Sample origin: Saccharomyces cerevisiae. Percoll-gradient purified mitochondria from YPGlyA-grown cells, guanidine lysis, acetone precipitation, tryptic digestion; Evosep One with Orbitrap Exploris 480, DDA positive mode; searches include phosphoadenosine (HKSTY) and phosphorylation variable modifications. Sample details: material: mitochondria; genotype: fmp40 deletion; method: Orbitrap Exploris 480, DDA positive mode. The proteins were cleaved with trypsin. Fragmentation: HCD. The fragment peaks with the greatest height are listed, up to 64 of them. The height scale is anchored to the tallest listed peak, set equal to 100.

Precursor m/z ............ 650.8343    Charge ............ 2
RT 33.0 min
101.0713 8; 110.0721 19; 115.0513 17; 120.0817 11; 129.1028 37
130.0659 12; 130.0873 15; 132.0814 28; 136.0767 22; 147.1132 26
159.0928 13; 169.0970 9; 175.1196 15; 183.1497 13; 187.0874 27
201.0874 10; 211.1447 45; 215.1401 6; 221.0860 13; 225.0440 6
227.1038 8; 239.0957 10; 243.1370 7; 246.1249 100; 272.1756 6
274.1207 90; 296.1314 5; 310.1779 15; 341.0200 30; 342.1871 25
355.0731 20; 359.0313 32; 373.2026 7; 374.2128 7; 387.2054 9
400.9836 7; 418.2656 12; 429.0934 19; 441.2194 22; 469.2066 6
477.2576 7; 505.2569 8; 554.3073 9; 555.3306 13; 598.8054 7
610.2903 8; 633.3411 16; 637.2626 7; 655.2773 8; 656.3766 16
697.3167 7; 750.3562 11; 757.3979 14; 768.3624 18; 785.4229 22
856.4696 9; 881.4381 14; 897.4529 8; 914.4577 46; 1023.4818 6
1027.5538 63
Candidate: SWLEETHSAIK (confident)
Mods: none | Calculated mass: 1299.6459 Da | Error: +6.2 ppm | Intensity explained: 46% | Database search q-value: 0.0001 | Protein: ATP-dependent RNA helicase MRH4, mitochondrial (MRH4, P53166) | Taxon: Saccharomyces cerevisiae | Measured neutral mass: 1299.654 Da | Order not shown by the fragments: S1-W2, S8-I10
Explained peaks:
m/z 110.0721: H immonium
m/z 129.1028: y1-18
m/z 130.0873: y1-17
m/z 147.1132: y1
m/z 159.0928: W immonium
m/z 215.1401: LE-28 internal
m/z 243.1370: LE internal
m/z 246.1249: a2
m/z 274.1207: b2
m/z 387.2054: b3
m/z 418.2656: y4
m/z 555.3306: y5
m/z 598.8054: y10-17^2+
m/z 656.3766: y6
m/z 785.4229: y7
m/z 897.4529: y8-17
m/z 914.4577: y8
m/z 1027.5538: y9